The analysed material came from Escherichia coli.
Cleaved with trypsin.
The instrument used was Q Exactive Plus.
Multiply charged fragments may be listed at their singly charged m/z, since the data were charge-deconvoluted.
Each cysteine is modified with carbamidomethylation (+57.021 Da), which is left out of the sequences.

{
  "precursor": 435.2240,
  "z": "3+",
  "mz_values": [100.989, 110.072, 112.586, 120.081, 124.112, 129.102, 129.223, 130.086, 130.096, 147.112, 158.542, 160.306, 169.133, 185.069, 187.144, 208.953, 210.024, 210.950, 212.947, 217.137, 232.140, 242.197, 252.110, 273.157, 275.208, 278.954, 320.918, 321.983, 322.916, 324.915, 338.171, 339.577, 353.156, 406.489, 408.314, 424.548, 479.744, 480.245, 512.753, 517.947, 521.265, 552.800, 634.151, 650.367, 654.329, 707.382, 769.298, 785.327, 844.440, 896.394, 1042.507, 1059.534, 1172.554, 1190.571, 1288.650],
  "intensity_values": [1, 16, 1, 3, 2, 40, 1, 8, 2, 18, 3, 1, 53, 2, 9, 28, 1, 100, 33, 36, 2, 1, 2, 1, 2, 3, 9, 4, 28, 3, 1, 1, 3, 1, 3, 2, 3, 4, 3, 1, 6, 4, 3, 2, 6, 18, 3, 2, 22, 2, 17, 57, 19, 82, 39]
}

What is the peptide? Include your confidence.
{"LMTNHGGGNFKK": "near certain, 99%"}

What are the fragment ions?
147.112,y1
275.208,y2
650.367,y6
707.382,y7
844.440,y8
479.744,y9^2
1059.534,y10
1190.571,y11
129.102,y1-H2O
130.086,y1-NH3
1042.507,y10-NH3
521.265,y10-H2O^2
1172.554,y11-H2O
217.137,a2
252.110,int. NH
353.156,int. TNH
110.072,imm(H)
120.081,imm(F)
480.245,y9^2 13C

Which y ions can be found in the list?
y1, y2, y6, y7, y8, y9, y10 and y11.

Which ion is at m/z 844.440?
m/z 844.440: y8, the last 8 residues (HGGGNFKK), charge 1+.